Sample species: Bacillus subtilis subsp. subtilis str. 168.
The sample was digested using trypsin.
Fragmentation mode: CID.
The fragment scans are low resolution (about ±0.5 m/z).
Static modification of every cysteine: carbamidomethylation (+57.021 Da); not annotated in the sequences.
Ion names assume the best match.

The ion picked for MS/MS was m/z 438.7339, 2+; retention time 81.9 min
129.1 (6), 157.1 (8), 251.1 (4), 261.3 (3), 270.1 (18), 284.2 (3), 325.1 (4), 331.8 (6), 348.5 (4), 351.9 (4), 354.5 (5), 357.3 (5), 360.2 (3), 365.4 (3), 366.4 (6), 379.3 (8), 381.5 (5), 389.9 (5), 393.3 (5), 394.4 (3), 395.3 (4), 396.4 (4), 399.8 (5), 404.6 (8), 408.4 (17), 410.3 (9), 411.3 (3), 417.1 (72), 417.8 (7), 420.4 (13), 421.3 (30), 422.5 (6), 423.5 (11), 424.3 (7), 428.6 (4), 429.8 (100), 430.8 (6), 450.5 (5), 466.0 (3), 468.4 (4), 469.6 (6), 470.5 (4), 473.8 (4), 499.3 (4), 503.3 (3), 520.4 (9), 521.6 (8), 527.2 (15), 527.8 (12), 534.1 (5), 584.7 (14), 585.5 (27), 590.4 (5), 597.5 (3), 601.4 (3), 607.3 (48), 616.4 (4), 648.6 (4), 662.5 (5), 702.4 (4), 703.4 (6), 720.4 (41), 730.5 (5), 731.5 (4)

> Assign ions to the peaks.
157.1 (b1); 261.3 (y2); 270.1 (b2); 357.3 (b3); 360.2 (y3); 429.8 (precursor-H2O++); 499.3 (b4-H2O); 520.4 (y4); 607.3 (y5); 616.4 (b5); 703.4 (y6-NH3); 720.4 (y6); 730.5 (b6)

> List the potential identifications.
(carb)-LLSCVNK [85%]

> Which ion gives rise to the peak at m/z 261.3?
That peak, m/z 261.3, is y2: the last 2 residues (NK), charge 1+.